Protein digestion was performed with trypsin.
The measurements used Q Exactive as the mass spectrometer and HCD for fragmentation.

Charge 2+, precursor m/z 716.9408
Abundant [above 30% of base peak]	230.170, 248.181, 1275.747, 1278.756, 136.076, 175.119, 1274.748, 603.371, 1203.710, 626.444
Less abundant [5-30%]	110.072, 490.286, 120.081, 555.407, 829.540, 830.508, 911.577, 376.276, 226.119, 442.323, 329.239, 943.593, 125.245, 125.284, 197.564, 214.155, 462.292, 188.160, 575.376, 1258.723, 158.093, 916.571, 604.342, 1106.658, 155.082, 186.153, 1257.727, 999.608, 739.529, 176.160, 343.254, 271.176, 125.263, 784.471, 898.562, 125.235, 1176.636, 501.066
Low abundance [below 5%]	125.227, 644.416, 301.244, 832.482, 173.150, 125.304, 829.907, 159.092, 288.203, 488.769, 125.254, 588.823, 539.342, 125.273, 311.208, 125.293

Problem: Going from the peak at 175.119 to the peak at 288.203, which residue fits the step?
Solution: The step is 113.084; leucine or isoleucine (L/I) has residue mass 113.084 and matches it.

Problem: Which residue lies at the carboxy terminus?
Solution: Arginine [R].

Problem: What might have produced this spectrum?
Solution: [+229.1629]-PYILISTQIR (prob. 0.99)

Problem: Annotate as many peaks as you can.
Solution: 136.076 = immonium Y, 158.093 = y1-NH3, 175.119 = y1, 230.170 = intact tag, 271.176 = y2-NH3, 288.203 = y2, 462.292 = a2, 490.286 = b2, 575.376 = a3, 603.371 = b3, 604.342 = y5, 829.540 = b5, 830.508 = y7, 898.562 = b6-H2O, 916.571 = b6, 943.593 = y8, 999.608 = b7-H2O, 1106.658 = y9

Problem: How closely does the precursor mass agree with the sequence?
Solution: The theoretical value, m/z 716.9399, yields a relative error of +1.3 ppm.

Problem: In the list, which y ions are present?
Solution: y1, y2, y5, y7, y8 and y9.